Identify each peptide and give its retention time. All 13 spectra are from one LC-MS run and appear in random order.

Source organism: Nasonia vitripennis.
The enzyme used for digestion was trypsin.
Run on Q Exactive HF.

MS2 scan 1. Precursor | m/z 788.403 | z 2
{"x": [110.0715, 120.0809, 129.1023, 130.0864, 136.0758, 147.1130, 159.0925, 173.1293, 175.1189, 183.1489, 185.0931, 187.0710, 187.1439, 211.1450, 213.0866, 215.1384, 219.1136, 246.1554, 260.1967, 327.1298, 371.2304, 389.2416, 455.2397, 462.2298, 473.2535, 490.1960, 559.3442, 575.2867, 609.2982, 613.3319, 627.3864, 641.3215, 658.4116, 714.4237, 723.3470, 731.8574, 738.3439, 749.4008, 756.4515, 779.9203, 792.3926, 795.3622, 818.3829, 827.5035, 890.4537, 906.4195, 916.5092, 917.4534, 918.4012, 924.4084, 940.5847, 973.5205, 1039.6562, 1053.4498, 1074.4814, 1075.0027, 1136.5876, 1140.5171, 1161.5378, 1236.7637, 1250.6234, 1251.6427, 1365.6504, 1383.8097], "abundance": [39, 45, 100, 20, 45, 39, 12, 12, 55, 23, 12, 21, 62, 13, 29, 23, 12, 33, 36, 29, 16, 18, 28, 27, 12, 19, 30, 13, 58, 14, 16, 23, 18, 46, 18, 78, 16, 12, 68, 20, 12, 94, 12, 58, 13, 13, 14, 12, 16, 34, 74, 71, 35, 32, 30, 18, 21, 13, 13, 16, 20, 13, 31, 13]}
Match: IPDNYGEEVGIELK
Certainty: high
Next best: n/a
Fragment matches: y1-H2O 129.10, y13++ 731.86, y9 973.52, immonium Y 136.08, y1 147.11, y2 260.20, y12 1365.65, y5 559.34, b10 1074.48, int. PDN 327.13, a2 183.15, y10 1136.59, y1-NH3 130.09, y11 1250.62, int. PDNY 490.20, y6 658.41, y13-NH3++ 723.35, y3 389.24, y3-H2O 371.23, b8 918.40, y8 916.51, b2 211.15
Probable second peptide in the scan: KFNM[Oxidation]VIISPILER [z=2] - y1 175.12, y5 627.39, b6 749.40, y7 827.50, y8 940.58, y9 1039.66
Recorded at 65.2 min

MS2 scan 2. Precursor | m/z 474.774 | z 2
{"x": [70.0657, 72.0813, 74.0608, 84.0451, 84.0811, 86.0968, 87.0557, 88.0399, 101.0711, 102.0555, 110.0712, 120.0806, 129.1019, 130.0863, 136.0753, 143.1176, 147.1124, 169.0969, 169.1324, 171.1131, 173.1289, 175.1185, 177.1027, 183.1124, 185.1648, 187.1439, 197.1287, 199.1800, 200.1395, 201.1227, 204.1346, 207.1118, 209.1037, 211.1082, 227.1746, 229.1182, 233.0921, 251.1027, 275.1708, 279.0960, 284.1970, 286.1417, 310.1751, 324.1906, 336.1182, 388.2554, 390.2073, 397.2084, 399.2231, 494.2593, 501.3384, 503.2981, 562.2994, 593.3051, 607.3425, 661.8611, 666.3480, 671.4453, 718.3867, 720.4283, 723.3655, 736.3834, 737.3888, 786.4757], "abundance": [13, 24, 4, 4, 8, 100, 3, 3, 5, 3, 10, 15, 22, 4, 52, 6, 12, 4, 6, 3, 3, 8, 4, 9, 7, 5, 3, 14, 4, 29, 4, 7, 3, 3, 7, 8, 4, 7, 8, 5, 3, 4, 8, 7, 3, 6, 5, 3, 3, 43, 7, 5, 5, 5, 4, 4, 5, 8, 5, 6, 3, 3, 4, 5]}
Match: EVLIPSYK
Certainty: high
Next best: n/a
Fragment matches: immonium L/I 86.10, immonium Y 136.08, y4 494.26, a2 201.12, immonium V 72.08, y1-H2O 129.10, int. LI-CO 199.18, immonium P 70.07, y1 147.11, immonium K-NH3 84.08, b2 229.12, y2 310.18, int. LI 227.17, b3-H2O 324.19, int. SY 251.10, y6 720.43, immonium E-H2O 84.05, int. SY-H2O 233.09, y5 607.34, y1-NH3 130.09, b2-H2O 211.11, y3 397.21, a1 102.06
Probable second peptide in the scan: YDGIILAGK [z=2] - y2 204.13, y3 275.17, b2 279.10, b3 336.12, y4 388.26, y5 501.34, y7 671.45
Recorded at 50.0 min

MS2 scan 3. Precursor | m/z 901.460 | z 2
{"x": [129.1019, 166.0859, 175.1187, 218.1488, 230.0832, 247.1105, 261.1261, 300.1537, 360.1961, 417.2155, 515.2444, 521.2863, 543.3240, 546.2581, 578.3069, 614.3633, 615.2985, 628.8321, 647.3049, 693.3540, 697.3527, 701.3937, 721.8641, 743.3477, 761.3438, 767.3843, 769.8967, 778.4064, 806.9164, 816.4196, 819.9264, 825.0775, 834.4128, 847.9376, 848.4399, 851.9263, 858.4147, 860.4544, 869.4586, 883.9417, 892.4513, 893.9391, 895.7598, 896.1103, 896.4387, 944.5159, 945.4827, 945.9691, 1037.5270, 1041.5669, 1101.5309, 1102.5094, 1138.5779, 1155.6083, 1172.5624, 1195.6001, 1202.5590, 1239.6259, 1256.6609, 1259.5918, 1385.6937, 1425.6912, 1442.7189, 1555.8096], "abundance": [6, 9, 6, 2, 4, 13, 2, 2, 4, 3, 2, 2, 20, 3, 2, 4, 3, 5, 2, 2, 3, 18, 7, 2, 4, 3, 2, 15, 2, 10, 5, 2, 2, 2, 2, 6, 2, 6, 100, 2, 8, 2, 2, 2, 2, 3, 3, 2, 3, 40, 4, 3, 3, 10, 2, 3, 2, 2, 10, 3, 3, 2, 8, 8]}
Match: VM[Oxidation]LGETNPKDSAPGTIR
Certainty: high
Next best: n/a
Fragment matches: precursor-CH4SO++ 869.46, y10 1041.57, y5 543.32, y7 701.39, y15++ 778.41, b2 247.11, y11 1155.61, y8 816.42, y12 1256.66, precursor-H2O++ 892.45, y14 1442.72, y15 1555.81, y14++ 721.86, y16++ 851.93, y1 175.12, y16-CH4SO++ 819.93, y12++ 628.83, y6 614.36, b7 761.34, b3 360.20, b10 1101.53, y13 1385.69, b12 1259.59, y9 944.52, b5 546.26, y11-NH3 1138.58, b12-CH4SO 1195.60, b10-CH4SO 1037.53, b7-CH4SO 697.35, b4 417.22, y10++ 521.29, y12-NH3 1239.63, y11++ 578.31, y15-NH3++ 769.90, y14-NH3 1425.69, b6 647.30, int. LGE 300.15, int. M[Oxidation]L 261.13, y13++ 693.35
Recorded at 33.2 min

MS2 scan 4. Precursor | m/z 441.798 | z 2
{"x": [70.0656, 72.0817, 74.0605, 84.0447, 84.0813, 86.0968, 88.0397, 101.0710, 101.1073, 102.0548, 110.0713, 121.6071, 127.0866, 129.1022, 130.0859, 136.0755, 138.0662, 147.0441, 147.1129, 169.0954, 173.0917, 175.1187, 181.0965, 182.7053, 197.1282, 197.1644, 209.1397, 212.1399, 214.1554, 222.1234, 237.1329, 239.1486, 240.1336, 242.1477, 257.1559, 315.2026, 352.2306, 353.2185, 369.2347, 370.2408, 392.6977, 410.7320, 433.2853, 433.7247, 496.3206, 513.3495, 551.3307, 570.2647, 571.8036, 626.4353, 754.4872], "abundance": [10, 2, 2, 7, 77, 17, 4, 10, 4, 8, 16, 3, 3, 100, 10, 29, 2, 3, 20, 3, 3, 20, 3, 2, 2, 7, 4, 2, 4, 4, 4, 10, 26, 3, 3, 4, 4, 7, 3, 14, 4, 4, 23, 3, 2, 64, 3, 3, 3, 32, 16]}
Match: KQIPLKR
Certainty: high
Next best: n/a
Fragment matches: immonium K-NH3 84.08, y4 513.35, y5 626.44, b2-NH3 240.13, precursor-NH3++ 433.29, y1 175.12, immonium L/I 86.10, y6 754.49, b3 370.24, immonium Q 101.07, immonium P 70.07, b2-H2O 239.15, b3-NH3 353.22, immonium Q-NH3 84.04, a1 101.11, b3-H2O 352.23, int. QI-CO 214.16, y6-NH3++ 369.23, int. QI 242.15, b2 257.16, y4-NH3 496.32
Recorded at 9.7 min

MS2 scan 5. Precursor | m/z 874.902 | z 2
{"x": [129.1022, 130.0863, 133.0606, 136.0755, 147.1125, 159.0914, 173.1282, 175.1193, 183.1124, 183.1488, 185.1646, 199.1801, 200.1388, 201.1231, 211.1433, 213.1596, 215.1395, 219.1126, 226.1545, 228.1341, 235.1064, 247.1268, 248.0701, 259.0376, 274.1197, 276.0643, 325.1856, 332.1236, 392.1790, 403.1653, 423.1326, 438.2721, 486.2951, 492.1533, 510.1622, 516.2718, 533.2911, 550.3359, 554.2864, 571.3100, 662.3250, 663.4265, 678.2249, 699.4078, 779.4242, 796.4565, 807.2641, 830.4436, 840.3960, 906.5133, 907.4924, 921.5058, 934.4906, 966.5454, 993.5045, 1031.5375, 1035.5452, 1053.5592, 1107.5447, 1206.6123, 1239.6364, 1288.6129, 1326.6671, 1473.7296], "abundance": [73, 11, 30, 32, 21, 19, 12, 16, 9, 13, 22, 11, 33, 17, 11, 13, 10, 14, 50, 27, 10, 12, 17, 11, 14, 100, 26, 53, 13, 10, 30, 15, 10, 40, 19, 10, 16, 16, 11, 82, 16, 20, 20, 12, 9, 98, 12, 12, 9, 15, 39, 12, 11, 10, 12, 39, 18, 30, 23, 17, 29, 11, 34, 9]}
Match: DC[Carbamidomethyl]FSWEQPKPLNLD
Certainty: high
Next best: n/a
Fragment matches: b2 276.06, y7 796.46, y5 571.31, int. PK 226.15, b4-H2O 492.15, y8-NH3 907.49, y11 1326.67, int. LN-CO 200.14, y9 1053.56, b3 423.13, y10 1239.64, int. LN 228.13, int. PLN 325.19, b5-H2O 678.22, b4 510.16, immonium W 159.09, y9-H2O 1035.55, a2 248.07, int. PKPLN 550.34, y8-H2O 906.51, int. PLNL 438.27, int. SW 274.12, int. PL-CO 183.15, y6 699.41, b6-H2O 807.26, y2 247.13, y5-NH3 554.29, int. PL 211.14, int. FS 235.11, y12 1473.73, y7-NH3 779.42
Recorded at 79.8 min

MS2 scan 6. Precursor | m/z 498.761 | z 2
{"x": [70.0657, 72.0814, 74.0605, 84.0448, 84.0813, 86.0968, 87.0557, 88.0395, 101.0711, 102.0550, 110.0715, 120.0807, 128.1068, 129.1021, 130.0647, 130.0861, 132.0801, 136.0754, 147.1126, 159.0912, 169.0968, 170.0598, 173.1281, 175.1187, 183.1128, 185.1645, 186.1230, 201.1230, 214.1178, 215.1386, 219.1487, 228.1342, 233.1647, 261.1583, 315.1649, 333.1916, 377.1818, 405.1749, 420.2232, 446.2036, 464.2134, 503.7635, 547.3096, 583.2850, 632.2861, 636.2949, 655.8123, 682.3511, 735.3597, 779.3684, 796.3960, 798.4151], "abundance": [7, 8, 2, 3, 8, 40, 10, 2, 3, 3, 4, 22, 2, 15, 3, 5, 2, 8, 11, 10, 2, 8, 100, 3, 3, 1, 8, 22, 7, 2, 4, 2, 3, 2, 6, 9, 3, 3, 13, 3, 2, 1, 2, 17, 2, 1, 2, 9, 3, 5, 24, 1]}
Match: SLNVYSWK
Certainty: high
Next best: n/a
Fragment matches: a2 173.13, immonium L/I 86.10, y6 796.40, b2 201.12, y4 583.29, y1-H2O 129.10, y3 420.22, y1 147.11, immonium N 87.06, immonium W 159.09, y2 333.19, y5 682.35, immonium V 72.08, int. NV-CO 186.12, immonium Y 136.08, immonium K-NH3 84.08, int. NV 214.12, b3 315.16, y1-NH3 130.09, y6-NH3 779.37, b2-H2O 183.11, int. NVY 377.18, int. LN 228.13, int. NVYS 464.21
Recorded at 54.4 min

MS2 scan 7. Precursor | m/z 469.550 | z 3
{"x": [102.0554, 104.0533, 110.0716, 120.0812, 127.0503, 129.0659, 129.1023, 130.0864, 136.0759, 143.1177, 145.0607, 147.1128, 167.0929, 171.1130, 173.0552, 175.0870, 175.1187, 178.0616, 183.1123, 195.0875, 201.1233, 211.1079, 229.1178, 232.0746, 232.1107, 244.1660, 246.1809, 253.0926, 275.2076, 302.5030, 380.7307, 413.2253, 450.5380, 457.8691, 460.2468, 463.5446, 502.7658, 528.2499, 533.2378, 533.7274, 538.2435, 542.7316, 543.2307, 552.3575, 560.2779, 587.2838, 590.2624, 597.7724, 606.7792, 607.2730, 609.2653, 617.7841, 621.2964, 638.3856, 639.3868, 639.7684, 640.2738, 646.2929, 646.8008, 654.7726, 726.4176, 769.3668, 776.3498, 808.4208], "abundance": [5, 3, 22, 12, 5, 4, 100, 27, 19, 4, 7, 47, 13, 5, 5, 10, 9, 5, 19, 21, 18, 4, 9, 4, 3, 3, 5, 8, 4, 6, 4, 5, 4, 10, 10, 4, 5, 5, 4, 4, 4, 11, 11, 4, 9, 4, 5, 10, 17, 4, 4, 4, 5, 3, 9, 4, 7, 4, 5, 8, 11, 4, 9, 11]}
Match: DGDDDEAKESVVK
Certainty: high
Next best: n/a
Fragment matches: y1-H2O 129.10, y1 147.11, y1-NH3 130.09, y10++ 560.28, a2 145.06, b2 173.06, y9++ 502.77, y2 246.18, immonium E 102.06, y7++ 380.73, precursor-H2O+++ 463.54
Recorded at 17.7 min

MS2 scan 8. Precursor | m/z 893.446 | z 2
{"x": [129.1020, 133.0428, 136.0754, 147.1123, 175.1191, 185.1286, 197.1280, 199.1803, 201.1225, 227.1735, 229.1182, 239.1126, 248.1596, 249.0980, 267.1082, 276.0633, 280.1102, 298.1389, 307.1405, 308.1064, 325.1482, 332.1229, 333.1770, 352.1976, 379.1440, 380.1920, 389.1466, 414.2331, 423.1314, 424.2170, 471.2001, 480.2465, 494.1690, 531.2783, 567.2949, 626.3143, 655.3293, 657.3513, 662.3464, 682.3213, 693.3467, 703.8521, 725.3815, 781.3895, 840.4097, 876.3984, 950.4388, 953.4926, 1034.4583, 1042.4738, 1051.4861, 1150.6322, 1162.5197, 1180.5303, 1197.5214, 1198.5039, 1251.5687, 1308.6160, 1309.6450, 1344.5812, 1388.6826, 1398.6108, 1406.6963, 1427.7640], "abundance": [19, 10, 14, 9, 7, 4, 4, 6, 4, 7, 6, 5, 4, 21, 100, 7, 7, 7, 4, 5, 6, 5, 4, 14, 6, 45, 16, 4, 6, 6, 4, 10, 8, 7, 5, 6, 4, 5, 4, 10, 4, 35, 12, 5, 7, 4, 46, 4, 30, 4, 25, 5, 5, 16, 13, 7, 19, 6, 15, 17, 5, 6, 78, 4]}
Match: [Acetyl]-SHLPPC[Carbamidomethyl]VIDVGTGYTK
Certainty: high
Next best: n/a
Fragment matches: b2 267.11, y13 1406.70, b3 380.19, y13++ 703.85, b2-H2O 249.10, y1-H2O 129.10, y12 1309.65, a3 352.20, immonium Y 136.08, y7 725.38, int. PPC[Carbamidomethyl]VID 682.32, immonium C(cam) 133.04, y1 147.11, y8 840.41, y6 626.31, int. ID 229.12, y13-H2O 1388.68, a2 239.11, int. PPC[Carbamidomethyl]VI 567.29, int. ID-CO 201.12, y2 248.16, y12++ 655.33, y9 953.49
Recorded at 67.7 min

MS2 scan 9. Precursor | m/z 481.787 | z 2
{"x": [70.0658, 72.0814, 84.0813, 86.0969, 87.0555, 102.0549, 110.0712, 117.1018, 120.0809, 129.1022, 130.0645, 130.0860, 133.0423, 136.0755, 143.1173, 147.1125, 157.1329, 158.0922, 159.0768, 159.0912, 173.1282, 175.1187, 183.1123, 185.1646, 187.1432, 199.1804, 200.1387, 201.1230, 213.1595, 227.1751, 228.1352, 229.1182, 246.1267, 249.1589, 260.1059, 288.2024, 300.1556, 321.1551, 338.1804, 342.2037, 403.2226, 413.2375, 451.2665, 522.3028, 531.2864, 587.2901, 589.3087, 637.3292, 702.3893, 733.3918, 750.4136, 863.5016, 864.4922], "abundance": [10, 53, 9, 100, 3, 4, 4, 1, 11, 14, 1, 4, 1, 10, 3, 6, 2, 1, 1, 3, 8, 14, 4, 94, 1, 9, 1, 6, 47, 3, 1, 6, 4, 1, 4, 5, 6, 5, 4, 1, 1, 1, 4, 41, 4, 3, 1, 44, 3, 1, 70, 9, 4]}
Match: VLLDALYR
Certainty: high
Next best: n/a
Fragment matches: immonium L/I 86.10, a2 185.16, y6 750.41, immonium V 72.08, b2 213.16, y5 637.33, y4 522.30, y1 175.12, immonium Y 136.08, y7 863.50, int. LL-CO 199.18, int. LD-CO 201.12, int. LDA 300.16, int. LD 229.12, y2-NH3 321.16, y3 451.27, y2 338.18, int. LL 227.18, int. LLDA 413.24, y6-NH3 733.39, y1-NH3 158.09, int. LLD 342.20
Recorded at 68.5 min

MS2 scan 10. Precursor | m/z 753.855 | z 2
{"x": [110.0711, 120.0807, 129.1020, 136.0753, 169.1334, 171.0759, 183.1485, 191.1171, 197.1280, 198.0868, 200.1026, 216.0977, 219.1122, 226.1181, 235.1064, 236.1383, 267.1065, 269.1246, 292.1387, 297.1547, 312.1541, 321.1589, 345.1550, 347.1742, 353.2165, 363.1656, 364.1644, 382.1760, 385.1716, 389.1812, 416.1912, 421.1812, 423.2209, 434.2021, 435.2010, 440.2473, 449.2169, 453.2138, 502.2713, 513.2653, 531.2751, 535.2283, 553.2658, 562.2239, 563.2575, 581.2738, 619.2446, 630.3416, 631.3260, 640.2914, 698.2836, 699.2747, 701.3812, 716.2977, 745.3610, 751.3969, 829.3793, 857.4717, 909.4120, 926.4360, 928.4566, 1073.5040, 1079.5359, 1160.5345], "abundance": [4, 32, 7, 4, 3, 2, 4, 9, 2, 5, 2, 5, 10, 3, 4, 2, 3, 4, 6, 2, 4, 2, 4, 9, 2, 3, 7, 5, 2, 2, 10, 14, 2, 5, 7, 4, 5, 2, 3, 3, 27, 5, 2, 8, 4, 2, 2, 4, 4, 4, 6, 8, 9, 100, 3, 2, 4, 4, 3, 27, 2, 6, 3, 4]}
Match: FAQSFPIPGHENY
Certainty: high
Next best: n/a
Fragment matches: y6 716.30, immonium F 120.08, y8 926.44, int. PGHE 421.18, b4-H2O 416.19, b2 219.11, a2 191.12, b3 347.17, y6-NH3 699.27, y4 562.22, y9 1073.50, y6-H2O 698.28, int. PGH 292.14, int. QS-H2O 198.09, int. PGHEN 535.23, int. QS 216.10, b4 434.20, int. QSF-H2O 345.16, b5-H2O 563.26, immonium H 110.07, immonium Y 136.08, int. SF 235.11, y7 829.38, y10 1160.53, int. HE 267.11, y8-NH3 909.41, int. QSF 363.17, b5 581.27, int. AQ 200.10, y5 619.24, b9-NH3 928.46
Recorded at 64.1 min

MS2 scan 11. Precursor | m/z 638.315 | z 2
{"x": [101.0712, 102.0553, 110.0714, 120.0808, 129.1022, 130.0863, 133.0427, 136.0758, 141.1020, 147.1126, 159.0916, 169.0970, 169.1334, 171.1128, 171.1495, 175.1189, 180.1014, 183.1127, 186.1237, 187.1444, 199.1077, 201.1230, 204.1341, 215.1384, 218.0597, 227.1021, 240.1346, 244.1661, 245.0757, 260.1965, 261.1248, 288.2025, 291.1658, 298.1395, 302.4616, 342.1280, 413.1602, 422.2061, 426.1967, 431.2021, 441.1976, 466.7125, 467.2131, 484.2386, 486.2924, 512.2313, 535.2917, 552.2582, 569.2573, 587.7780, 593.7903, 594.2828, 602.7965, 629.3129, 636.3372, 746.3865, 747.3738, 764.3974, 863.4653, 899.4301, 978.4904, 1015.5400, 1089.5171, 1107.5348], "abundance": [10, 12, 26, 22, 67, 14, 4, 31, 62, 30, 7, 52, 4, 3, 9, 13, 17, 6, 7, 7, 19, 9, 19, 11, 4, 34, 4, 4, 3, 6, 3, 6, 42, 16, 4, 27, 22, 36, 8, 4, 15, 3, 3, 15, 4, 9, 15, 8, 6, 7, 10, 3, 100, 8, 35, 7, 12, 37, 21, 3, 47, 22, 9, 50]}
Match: APEDVQTIMSGK
Certainty: high
Next best: n/a
Fragment matches: y11++ 602.80, y1-H2O 129.10, a2 141.10, b2 169.10, y10 1107.53, y9 978.49, y3 291.17, y7 764.40, y4 422.21, y6 636.34, int. PE 227.10, y1 147.11, int. PED 342.13, y8 863.47, y2 204.13, int. PE-CO 199.11, b3 298.14, a5 484.24, y5 535.29, int. PEDV 441.20, y1-NH3 130.09, y7-NH3 747.37, immonium E 102.06, int. TI 215.14, immonium Q 101.07, y11-H2O++ 593.79, b5 512.23, y10-H2O 1089.52, precursor-H2O++ 629.31, int. TI-CO 187.14, y7-H2O 746.39, y2-H2O 186.12, int. PEDVQ 569.26, y11-NH3++ 594.28, int. ED 245.08
Recorded at 47.4 min

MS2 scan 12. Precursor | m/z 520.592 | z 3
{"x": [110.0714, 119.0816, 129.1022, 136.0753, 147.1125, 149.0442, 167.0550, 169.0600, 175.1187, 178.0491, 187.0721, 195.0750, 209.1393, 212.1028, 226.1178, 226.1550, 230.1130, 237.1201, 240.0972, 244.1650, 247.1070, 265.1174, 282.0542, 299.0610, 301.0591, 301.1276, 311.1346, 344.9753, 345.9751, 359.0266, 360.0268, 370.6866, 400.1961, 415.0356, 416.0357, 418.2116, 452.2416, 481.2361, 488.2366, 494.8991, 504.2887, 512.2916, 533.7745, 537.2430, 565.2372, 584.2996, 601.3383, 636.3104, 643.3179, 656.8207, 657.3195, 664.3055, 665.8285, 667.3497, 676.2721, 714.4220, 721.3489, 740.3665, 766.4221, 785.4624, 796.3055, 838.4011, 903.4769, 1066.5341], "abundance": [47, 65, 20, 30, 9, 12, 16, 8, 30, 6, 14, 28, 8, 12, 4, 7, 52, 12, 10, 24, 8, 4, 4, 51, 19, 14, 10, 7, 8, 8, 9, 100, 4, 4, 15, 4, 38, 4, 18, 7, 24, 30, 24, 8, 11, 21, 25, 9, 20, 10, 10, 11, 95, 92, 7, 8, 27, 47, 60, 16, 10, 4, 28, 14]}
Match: TQYTYHVYSNKR
Certainty: high
Next best: n/a
Fragment matches: y10++ 665.83, y5 667.35, y6 766.42, b2 230.11, immonium H 110.07, y7++ 452.24, immonium Y 136.08, y1 175.12, y7 903.48, y11-NH3++ 721.35, y8++ 533.77, y4 504.29, y9++ 584.30, int. YH 301.13, y8 1066.53, b2-H2O 212.10, int. YTYH 565.24, y10-NH3++ 657.32, y10-H2O++ 656.82, int. YT-H2O 247.11, int. YT 265.12, int. YHV 400.20
Recorded at 18.9 min

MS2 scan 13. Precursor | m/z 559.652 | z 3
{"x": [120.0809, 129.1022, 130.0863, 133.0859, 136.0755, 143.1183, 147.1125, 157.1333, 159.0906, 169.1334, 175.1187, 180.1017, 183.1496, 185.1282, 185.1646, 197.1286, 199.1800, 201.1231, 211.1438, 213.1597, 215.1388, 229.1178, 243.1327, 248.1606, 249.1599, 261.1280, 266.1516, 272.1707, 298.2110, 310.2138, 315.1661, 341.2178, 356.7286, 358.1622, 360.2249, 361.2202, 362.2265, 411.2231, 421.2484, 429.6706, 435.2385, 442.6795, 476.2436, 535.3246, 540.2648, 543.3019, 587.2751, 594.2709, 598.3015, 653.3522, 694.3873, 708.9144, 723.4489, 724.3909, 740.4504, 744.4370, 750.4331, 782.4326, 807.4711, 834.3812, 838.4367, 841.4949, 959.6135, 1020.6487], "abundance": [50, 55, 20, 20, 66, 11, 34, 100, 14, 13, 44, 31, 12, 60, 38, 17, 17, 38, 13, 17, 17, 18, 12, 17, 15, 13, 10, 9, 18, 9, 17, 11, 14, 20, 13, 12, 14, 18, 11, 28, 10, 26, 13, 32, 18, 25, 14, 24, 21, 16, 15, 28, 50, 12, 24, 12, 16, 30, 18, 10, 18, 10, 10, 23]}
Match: IM[Oxidation]IRPLVNALEYTK
Certainty: high
Next best: n/a
Fragment matches: immonium Y 136.08, y1-H2O 129.10, y1 147.11, y13++ 782.43, y12++ 708.91, b6 740.45, y1-NH3 130.09, y3 411.22, y4 540.26, y7 838.44, y2 248.16, b2-CH4SO 197.13, y5 653.35, y13-CH4SO++ 750.43, b2 261.13, y6 724.39, b3-CH4SO 310.21
Recorded at 67.2 min